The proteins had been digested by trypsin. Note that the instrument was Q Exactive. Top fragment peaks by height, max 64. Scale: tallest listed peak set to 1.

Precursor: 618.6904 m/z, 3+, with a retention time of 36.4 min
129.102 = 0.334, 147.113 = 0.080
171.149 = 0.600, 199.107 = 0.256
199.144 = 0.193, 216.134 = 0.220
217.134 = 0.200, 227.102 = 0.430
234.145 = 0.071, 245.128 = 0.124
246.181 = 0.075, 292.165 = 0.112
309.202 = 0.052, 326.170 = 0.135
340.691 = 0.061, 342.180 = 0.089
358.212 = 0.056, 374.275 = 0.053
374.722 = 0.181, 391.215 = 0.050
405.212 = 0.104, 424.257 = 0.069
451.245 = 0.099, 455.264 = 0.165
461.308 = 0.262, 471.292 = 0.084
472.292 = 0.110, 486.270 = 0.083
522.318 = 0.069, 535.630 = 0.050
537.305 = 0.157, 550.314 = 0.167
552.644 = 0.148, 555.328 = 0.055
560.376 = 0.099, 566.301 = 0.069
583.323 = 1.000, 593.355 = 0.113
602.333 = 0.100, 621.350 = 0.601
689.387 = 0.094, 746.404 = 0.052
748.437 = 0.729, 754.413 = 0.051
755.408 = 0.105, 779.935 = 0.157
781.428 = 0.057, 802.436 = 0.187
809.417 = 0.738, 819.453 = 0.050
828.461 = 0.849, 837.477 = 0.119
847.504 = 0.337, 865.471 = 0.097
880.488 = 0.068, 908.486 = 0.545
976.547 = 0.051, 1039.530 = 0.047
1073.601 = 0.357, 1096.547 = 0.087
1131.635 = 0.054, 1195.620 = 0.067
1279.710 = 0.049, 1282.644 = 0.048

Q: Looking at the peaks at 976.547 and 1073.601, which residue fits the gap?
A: Difference 97.054, in line with proline (P) (residue mass 97.053).

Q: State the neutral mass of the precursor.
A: 1853.049 Da, the result of (m/z minus 1.00728) times 3.

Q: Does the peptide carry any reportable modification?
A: The answer is no.

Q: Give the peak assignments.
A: 147.113 is y1 +K; 246.181 is y2 +V; 374.275 is y3 +K; 461.308 is y4 +S; 560.376 is y5 +V; 309.202 is y6++ +G; 748.437 is y7 +M; 374.722 is y7++; 847.504 is y8 +V; 424.257 is y8++; 976.547 is y9 +E; 1073.601 is y10 +P; 537.305 is y10++; 779.935 is y14++; 828.461 is y15++ +P; 552.644 is y15+++; 199.144 is b2 +VV; 129.102 is y1-H2O; 819.453 is y15-H2O++; 171.149 is a2; 326.170 is PEV internal; 342.180 is PPF internal; 358.212 is PFL internal; 455.264 is PPFL internal; 486.270 is PFLQ internal; 583.323 is PPFLQ internal

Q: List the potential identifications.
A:
1. VVPPFLQPEVMGVSKVK (99%)